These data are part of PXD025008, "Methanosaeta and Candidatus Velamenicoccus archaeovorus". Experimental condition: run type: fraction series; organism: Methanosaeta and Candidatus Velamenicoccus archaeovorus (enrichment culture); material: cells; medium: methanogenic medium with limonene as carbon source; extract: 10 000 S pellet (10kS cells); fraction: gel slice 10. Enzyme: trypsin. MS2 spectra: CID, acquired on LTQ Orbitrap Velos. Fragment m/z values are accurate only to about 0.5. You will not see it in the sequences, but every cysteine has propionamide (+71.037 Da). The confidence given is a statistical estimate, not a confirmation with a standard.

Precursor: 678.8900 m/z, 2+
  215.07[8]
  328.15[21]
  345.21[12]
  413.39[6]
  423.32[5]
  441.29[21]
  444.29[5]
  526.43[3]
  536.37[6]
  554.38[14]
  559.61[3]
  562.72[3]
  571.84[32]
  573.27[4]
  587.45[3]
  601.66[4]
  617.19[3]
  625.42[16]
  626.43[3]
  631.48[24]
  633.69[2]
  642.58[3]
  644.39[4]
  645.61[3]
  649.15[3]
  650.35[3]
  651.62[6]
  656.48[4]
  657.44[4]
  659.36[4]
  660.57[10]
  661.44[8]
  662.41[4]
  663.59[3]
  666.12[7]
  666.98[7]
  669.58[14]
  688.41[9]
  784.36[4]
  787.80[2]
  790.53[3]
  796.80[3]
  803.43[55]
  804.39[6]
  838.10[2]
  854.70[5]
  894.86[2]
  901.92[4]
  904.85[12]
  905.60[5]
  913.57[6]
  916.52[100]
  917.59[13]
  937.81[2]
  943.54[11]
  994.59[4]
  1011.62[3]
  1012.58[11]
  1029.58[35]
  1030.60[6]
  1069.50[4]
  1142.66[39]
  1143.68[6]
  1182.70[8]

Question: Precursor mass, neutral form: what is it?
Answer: The expression (m/z − 1.00728) × 2 evaluates to 1355.765 Da.

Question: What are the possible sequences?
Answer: {"TILIIDDEVGLR": "99%"}

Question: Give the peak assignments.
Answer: 215.07 b2+ | 328.15 b3+ or y3-NH3+ | 345.21 y3+ | 413.39 a4+ | 423.32 b4-H2O+ | 441.29 b4+ | 444.29 y4+ | 526.43 a5+ | 536.37 b5-H2O+ | 554.38 b5+ | 571.84 y10++ | 573.27 y5+ | 669.58 b6+ | 688.41 y6+ | 784.36 b7+ | 803.43 y7+ | 804.39 y7+ isotope | 913.57 b8+ | 916.52 y8+ | 917.59 y8+ isotope | 994.59 b9-H2O+ | 1011.62 y9-H2O+ | 1012.58 b9+ | 1029.58 y9+ | 1030.60 y9+ isotope | 1069.50 b10+ | 1142.66 y10+ | 1143.68 y10+ isotope | 1182.70 b11+

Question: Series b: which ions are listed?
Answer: b2, b4, b5, b6, b7, b8, b9, b10 and b11.

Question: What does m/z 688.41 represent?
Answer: What appears at m/z 688.41 is y6+, namely the last 6 residues (DEVGLR), charge 1+.

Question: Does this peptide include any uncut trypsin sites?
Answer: No site was missed.